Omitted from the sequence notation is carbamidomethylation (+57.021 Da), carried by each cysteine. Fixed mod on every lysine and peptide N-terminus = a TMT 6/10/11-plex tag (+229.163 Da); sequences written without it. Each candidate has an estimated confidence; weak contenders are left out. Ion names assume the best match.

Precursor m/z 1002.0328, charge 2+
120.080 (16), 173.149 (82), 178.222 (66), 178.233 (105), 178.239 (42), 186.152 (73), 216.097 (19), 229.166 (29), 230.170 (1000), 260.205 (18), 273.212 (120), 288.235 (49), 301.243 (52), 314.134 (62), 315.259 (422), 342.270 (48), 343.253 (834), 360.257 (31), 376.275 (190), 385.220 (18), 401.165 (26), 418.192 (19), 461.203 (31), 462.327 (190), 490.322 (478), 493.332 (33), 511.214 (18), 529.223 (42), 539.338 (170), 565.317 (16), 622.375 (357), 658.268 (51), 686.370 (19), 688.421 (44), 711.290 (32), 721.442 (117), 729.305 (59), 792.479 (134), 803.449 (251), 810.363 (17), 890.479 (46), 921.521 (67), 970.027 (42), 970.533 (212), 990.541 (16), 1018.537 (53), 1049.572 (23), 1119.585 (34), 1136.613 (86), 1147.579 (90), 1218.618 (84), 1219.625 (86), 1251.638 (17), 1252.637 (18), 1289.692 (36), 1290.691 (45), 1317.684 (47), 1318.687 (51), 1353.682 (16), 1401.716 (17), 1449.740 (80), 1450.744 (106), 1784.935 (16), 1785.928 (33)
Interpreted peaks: 376.275 [y_1], 539.338 [y_2], 686.370 [y_3], 343.253 [b_1], 490.322 [b_2], 688.421 [b_4], 803.449 [b_5], 890.479 [b_6], 1018.537 [b_7], 1147.579 [b_8], 1218.618 [b_9], 1317.684 [b_10], 622.375 [y_3-CH4SO], 721.442 [y_4-CH4SO], 792.479 [y_5-CH4SO], 921.521 [y_6-CH4SO], 1136.613 [y_8-CH4SO], 1251.638 [y_9-CH4SO], 1449.740 [y_11-CH4SO], 315.259 [a_1], 462.327 [a_2], 990.541 [a_7], 1119.585 [a_8], 1289.692 [a_10], 970.027 [prec-CH4SO++], 216.097 [internal SQ], 314.134 [internal PTD], 401.165 [internal PTDS], 461.203 [internal FPTD], 529.223 [internal PTDSQ], 658.268 [internal PTDSQE], 120.080 [imm. F], 230.170 [tag ion], 1219.625 [b_9 isotope], 1252.637 [y_9-CH4SO isotope], 1290.691 [a_10 isotope], 1318.687 [b_10 isotope], 1450.744 [y_11-CH4SO isotope]
First choice: LFPTDSQEAVM[+15.9949]YK - 99%
Mods: oxidation on M11
Calculated monoisotopic mass: 2002.0487 Da
Error: +1.2 ppm
Bonds covered: 11 of 12
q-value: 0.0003
Precursor neutral mass: 2002.051 Da
Stretches of unproven order: P3-T4

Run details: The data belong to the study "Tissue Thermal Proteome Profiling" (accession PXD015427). Species of origin: Rattus norvegicus. The peptides come from proteins digested with trypsin. Acquisition: HCD on Q Exactive.